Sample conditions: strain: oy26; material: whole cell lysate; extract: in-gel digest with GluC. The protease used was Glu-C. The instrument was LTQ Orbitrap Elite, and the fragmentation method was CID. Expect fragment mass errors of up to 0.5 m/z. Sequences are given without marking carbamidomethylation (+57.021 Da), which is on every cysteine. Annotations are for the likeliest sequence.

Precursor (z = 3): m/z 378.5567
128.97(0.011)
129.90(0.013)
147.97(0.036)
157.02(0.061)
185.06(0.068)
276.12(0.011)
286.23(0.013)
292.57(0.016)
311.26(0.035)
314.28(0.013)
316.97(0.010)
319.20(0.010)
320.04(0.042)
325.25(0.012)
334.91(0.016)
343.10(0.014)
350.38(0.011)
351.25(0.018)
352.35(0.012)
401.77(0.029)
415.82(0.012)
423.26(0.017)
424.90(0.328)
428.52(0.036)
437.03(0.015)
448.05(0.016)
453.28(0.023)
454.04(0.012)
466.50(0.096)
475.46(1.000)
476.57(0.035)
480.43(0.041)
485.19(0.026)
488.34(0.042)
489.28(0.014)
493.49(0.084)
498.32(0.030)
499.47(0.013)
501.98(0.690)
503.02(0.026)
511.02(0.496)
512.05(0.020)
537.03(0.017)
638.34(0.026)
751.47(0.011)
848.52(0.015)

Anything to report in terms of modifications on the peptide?
Nope.

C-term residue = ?
Glutamate, written E.

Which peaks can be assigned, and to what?
147.97 y1
638.34 y5
320.04 y5++
424.90 y7++
475.46 y8++
511.02 y9++
185.06 b2
493.49 b9++
466.50 y8-H2O++
501.98 y9-H2O++
157.02 a2

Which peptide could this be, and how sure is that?
LATPISKFKE - confident, 99%

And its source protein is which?
Aconitate hydratase, mitochondrial (SPAC24C9.06c, O13966), residues 364 to 373.